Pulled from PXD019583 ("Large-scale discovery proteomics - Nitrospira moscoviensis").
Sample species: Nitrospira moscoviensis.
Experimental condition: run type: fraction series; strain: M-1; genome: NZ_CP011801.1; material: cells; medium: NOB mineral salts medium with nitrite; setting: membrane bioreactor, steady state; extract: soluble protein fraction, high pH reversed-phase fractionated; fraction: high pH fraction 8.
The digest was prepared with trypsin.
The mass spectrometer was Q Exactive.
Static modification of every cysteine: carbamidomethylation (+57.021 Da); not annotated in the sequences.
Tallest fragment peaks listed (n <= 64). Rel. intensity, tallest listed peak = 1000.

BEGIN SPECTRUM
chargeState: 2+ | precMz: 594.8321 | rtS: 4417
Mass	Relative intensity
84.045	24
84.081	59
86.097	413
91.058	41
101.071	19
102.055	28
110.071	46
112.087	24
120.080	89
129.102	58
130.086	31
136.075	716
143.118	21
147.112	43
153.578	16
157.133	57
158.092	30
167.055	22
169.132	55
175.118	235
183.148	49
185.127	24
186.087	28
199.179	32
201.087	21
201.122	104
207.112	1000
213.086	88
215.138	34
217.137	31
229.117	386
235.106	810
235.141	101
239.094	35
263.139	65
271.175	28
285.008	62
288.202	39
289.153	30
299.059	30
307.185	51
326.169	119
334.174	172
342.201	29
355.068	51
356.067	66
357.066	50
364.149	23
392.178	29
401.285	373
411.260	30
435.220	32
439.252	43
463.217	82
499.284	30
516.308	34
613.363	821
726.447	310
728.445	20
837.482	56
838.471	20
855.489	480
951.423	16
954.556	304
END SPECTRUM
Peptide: AYVEIPDIIR
P(correct): 99%
PTMs: none; Monoisotopic mass: 1187.6550 Da; Explained intensity: 85%; Bond coverage: 8 of 9; Protein: S-adenosylmethionine synthase (metK, A0A0K2G880); Position in protein: 62-71; Neutral mass: 1187.650 Da; Residues whose order the peaks leave open: A1-Y2
Peak identities:
ion	m/z
E-H2O immonium	84.05
L/I immonium	86.10
E immonium	102.06
R-NH3 immonium	112.09
Y immonium	136.08
y1-NH3	158.09
y1	175.12
int VE-CO	201.12
a2	207.11
int PD	213.09
int VE	229.12
b2	235.11
int YV-CO	235.14
int YV	263.14
y2-NH3	271.18
y2	288.20
y5²⁺	307.19
int IPD	326.17
b3	334.17
int VEI	342.20
int YVE	392.18
y3	401.29
a4	435.22
int VEIP	439.25
b4	463.22
y4-NH3	499.28
y4	516.31
y5	613.36
y6	726.45
y7-H2O	837.48
y7	855.49
y8	954.56